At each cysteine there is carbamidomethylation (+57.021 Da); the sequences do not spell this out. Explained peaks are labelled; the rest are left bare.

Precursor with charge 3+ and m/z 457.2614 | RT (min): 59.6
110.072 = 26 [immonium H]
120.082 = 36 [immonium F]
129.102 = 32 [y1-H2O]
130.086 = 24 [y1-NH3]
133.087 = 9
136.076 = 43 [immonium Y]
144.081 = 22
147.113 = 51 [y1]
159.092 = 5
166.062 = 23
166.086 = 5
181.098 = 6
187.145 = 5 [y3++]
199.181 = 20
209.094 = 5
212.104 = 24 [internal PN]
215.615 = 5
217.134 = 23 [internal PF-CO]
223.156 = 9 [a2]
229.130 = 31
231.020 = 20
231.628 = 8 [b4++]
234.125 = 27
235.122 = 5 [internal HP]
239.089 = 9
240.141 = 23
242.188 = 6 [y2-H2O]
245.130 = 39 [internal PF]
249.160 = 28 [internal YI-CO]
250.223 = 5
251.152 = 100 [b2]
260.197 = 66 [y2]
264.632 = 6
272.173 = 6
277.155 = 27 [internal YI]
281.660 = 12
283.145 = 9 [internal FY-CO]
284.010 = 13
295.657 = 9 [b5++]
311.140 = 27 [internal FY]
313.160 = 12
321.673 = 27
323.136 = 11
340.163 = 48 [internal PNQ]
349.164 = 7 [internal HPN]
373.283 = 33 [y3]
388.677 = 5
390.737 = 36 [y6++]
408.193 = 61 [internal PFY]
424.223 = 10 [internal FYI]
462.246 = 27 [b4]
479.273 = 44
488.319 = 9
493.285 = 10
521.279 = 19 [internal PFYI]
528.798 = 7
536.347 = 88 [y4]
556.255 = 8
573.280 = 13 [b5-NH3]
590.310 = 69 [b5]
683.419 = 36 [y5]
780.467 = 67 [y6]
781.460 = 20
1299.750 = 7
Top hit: LHPNQPFYILK
Certainty: high, 99%
Modified residues: none; Formula: C67H100N16O15; Matched intensity: 73%; Bonds covered: 8 of 10; Protein match: Beta-galactoside alpha-2,6-sialyltransferase 1 (ST6GAL1, P15907); Residues: 287-297; Order taken from the database: L1-H2, P3-N4

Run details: In terms of species, the sample is from Homo sapiens. The digestion used trypsin. Fragmentation mode: HCD.